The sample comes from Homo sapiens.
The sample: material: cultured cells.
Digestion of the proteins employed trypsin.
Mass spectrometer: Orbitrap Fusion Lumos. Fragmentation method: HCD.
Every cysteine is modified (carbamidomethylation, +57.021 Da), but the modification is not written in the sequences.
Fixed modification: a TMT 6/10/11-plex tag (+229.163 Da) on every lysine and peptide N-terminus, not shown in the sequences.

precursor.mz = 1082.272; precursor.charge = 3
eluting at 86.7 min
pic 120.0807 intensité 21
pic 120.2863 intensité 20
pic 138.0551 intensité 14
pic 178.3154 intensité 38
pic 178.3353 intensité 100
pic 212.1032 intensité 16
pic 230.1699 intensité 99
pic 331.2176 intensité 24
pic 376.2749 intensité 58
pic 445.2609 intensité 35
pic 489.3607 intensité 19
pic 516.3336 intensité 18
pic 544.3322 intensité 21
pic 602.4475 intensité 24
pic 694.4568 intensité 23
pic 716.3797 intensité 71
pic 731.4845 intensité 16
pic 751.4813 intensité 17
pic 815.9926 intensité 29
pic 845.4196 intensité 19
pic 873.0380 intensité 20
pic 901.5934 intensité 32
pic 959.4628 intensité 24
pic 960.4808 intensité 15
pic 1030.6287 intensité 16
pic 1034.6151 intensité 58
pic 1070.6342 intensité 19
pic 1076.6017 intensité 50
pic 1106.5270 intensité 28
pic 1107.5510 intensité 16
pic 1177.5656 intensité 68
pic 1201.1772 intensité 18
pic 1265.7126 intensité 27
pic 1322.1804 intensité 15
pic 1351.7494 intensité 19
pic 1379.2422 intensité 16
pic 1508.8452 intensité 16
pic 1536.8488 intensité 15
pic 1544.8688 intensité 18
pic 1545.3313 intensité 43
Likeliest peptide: TNVGDEGGFAPNILENKEGLELLK - 99%
Chemical formula: C136[13C]12H241N32[15N]3O45; Explained intensity: 66%; Backbone bonds with an ion: 17 of 23; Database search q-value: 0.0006; Source protein: Alpha-enolase (ENO1, P06733); Location: 205-228; Organism: Homo sapiens; Observed mass: 3243.794 Da; Specificity: one end was not made by the enzyme; Order taken from the database: G4-D5, P11-L14, G19-L20
Peak identities: tag ion 230.1699; b5+ 716.3797; b10+ 1177.5656; y14++ 1034.6151; y1+ 376.2749; precursor-NH3+++ 1076.6017; b2+ 445.2609; y6+ 901.5934; y10++ 815.9926; b9+ 1106.5270; b1+ 331.2176; b8+ 959.4628; y3+ 602.4475; y8++ 694.4568; b3+ 544.3322; F immonium 120.0807; y2+ 489.3607; b6+ 845.4196; a3+ 516.3336; y9++ 751.4813; y7+ 1030.6287; y4+ 731.4845; internal PN 212.1032; b21++ 1322.1804